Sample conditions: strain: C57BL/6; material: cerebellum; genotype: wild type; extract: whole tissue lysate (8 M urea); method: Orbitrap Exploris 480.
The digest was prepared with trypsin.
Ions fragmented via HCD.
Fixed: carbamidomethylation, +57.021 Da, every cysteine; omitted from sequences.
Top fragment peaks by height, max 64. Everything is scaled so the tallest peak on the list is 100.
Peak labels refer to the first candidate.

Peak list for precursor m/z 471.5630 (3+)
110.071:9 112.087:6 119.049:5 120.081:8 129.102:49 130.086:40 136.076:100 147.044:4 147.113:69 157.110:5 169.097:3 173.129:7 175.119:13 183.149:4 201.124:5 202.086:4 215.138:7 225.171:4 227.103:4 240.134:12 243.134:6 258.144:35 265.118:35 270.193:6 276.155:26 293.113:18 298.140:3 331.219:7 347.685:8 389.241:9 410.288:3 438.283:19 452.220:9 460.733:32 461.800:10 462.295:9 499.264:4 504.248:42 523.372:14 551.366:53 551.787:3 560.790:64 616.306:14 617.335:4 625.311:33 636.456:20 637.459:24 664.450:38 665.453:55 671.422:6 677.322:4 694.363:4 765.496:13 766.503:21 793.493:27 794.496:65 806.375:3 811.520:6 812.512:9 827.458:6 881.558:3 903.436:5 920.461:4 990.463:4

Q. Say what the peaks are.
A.
112.087: immonium R-17
136.076: immonium Y
157.110: y1-18
175.119: y1
265.118: a2
293.113: b2
298.140: int. PEA
331.219: y2
347.685: y5^2+
452.220: y7-17^2+
460.733: y7^2+
504.248: y8^2+
551.787: y9-18^2+
560.790: y9^2+
616.306: y10-18^2+
625.311: y10^2+
694.363: y5
806.375: y6-17
903.436: y7-17
920.461: y7
990.463: y8-17

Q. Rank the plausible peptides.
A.
1. YEISPEAYERR, 99%
Another precursor seems to contribute: RLPALLEK (2+, m/z 470.30): y1 147.113, b2 270.193, y2 276.155, y3 389.241, b4 438.283, b5 551.366, b6 664.450, b7 793.493